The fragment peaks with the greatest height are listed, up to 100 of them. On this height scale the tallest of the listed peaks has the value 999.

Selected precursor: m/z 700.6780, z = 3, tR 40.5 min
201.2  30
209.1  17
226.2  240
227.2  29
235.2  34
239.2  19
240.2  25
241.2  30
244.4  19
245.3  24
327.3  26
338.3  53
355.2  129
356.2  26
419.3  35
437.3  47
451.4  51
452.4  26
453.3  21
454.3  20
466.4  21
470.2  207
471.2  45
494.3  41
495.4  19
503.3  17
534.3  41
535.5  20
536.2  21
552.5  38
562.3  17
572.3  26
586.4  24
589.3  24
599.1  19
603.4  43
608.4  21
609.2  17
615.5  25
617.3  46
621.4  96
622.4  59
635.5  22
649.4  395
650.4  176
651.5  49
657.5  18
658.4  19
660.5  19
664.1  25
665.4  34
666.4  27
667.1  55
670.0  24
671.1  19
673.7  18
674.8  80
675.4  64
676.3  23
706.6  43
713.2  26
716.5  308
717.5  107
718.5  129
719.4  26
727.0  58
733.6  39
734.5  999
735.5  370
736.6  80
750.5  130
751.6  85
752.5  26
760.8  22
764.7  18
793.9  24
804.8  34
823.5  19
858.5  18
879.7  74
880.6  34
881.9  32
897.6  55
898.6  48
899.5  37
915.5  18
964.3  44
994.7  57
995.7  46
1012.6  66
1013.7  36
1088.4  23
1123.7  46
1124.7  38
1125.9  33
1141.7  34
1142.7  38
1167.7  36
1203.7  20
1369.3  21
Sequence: (itraq8)-NDSIPQEDFTPDVYR
Confidence: 99%
Modifications: an iTRAQ 8-plex tag on the N-terminus
Elemental formula: C85[13C]7H138N23[15N]O32
Mass error: +0.4 ppm
Share of listed intensity explained: 46%
Cleavages seen: 11 of 14
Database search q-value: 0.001
Precursor neutral mass: 2099.012 Da
Stretches of unproven order: N1-S3, Y14-R15
Fragment ions: 338.3 y2; 437.3 y3; 552.5 y4; 649.4 y5; 750.5 y6; 897.6 y7; 1012.6 y8; 1141.7 y9; 635.5 y10(2+); 621.4 b3; 734.5 b4; 1203.7 b8; 603.4 b3-18; 716.5 b4-18; 650.4 y5 iso1; 735.5 b4 iso1; 1013.7 y8 iso1

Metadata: The sample was taken from Rattus rattus. Recorded for this sample: material: INS-1E insulinoma cells; strain: INS-1E. The digest was prepared with trypsin. MS instrument: LTQ Orbitrap Velos | fragmentation: CID. Low-resolution MS/MS; allow 0.5 m/z on fragment masses.